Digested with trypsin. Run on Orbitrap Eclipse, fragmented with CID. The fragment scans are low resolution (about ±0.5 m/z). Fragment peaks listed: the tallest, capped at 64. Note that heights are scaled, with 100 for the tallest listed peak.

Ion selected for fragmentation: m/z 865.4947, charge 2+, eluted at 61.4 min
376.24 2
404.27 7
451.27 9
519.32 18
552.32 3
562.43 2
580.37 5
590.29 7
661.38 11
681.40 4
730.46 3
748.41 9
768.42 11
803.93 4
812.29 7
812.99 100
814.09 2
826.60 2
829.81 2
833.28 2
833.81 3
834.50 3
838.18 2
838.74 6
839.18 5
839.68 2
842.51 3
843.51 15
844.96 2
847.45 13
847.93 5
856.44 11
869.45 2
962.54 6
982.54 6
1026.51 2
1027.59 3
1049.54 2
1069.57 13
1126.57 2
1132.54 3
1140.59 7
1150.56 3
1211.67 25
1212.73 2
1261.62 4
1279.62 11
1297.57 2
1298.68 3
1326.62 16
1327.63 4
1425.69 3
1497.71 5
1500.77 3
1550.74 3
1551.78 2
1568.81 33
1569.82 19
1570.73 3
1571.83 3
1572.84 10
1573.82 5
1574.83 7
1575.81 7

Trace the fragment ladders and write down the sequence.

The precursor m/z of 865.4947 at charge 2+ translates to a neutral mass of 1728.975 Da.

y series, C-terminal residue first, counted from water plus a proton (19.018):
y1 451.27: +432.25 = K(+304.21)
y2 580.37: +129.10 = E
y3 681.40: +101.03 = T
y4 768.42: +87.02 = S
y5 869.45: +101.03 = T
y6 982.54: +113.09 = L/I
y7 1069.57: +87.03 = S
y8 1140.59: +71.02 = A
y9 1211.67: +71.08 = A
y10 1326.62: +114.95 = D
Step from the final y ion to the whole peptide (MH+): 403.36 = V with the terminal +304.21

b ladder, read from the N-terminal end, beginning with a proton (1.007):
b1 404.27: +403.26 = V with the terminal +304.21
b2 519.32: +115.05 = D
b3 590.29: +70.97 = A
b4 661.38: +71.09 = A
b5 748.41: +87.03 = S
b7 962.54: +214.13 = a mass that would fit D + V, or L/I + T
b8 1049.54: +87.00 = S
b9 1150.56: +101.02 = T
b10 1279.62: +129.06 = E
Difference between MH+ less water and the last b ion: 432.35 = K(+304.21)

The matching peptide is [TMTpro]-VDAASLTSTEK[TMTpro]; 1728.975 Da is its calculated mass. The masses do not tell L from I, so that choice is not read from the ladders.

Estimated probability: 99%
Interpreted peaks:
376.24 a1+
404.27 b1+
451.27 y1+
519.32 b2+
580.37 y2+
590.29 b3+
661.38 b4+
681.40 y3+
730.46 b5-H2O+
748.41 b5+
768.42 y4+
843.51 b6-H2O+
856.44 prec-H2O++
869.45 y5+
962.54 b7+
982.54 y6+
1049.54 b8+
1069.57 y7+
1132.54 b9-H2O+
1140.59 y8+
1150.56 b9+
1211.67 y9+
1212.73 y9+ isotope
1261.62 b10-H2O+
1279.62 b10+
1326.62 y10+
1327.63 y10+ isotope